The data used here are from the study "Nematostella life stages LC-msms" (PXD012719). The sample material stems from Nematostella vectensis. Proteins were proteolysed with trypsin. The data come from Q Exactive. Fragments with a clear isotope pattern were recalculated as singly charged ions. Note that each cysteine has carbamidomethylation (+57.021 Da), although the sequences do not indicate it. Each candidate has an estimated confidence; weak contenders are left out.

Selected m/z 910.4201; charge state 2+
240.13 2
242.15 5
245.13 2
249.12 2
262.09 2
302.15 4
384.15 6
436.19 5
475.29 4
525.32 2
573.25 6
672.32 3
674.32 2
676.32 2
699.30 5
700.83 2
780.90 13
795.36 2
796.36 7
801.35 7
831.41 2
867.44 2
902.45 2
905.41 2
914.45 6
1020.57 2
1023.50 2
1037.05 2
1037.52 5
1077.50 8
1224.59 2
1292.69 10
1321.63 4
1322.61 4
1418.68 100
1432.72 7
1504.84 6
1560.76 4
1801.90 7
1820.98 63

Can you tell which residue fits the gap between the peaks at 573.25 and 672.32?
The step is 99.07; valine (V) has residue mass 99.07 and matches it.

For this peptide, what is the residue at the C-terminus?
K (lysine).

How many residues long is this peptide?
Residues: 15.

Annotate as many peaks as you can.
436.19 → y3+
573.25 → y4+
672.32 → y5+
801.35 → y6+
914.45 → y7+
1077.50 → y8+
1224.59 → y9+
1321.63 → y10+
1418.68 → y11+
700.83 → y11-H2O++
384.15 → b4-H2O+

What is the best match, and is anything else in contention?
TNGEPPFYIEVHCEK 0.99

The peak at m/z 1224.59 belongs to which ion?
What appears at m/z 1224.59 is y9+, namely the last 9 residues (FYIEVHCEK), charge 1+.

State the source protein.
Tudor domain-containing protein (NEMVEDRAFT_v1g246510, A7SP53), residues 2442 to 2456.